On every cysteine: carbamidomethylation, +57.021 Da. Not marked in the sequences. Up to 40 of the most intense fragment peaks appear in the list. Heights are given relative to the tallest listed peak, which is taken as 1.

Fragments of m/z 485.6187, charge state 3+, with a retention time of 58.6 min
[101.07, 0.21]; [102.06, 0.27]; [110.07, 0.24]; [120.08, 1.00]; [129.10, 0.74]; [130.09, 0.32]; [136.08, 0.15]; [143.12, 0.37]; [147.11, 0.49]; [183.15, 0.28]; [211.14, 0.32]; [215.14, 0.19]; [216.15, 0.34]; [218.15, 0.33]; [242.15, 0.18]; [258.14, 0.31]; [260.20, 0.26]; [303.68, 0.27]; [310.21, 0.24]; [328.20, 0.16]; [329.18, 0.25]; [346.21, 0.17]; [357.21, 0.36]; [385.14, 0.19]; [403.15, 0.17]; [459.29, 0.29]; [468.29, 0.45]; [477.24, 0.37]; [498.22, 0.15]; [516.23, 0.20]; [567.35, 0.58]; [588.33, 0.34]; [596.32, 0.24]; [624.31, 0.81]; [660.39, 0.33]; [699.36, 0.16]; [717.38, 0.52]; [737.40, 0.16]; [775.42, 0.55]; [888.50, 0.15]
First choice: KEPIVLDGTEIIK [99%]
PTMs: none | Formula: C66H115N15O21 | Calculated mass: 1453.8392 Da | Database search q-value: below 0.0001 | Source protein: Ribonuclease R (rnr, A0AAX1K3B3) | Protein positions: 172-184 | Protein's organism: Streptococcus mutans | Precursor neutral mass: 1453.834 Da | Order taken from the database: K1-E2, P3-I4, G8-I11
Fragment annotation: y1+ +K = 147.11, y2+ +I = 260.20, y6+ = 660.39, y7+ +D = 775.42, y8+ +L = 888.50, b2+ +KE = 258.14, b4+ +PI = 468.29, b5+ +V = 567.35, y1-H2O+ = 129.10, y1-NH3+ = 130.09, PIV internal = 310.21, DGTE internal = 403.15, imm E = 102.06

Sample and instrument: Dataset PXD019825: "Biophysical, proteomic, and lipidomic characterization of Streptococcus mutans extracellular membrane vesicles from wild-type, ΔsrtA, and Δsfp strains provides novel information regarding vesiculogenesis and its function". The biological material was derived from Streptococcus mutans serotype C. The sample: material: cytoplasmic membrane; medium: Terleckyj defined medium; genotype: wild type. The protease here was trypsin. The instrument in this experiment was Q Exactive HF.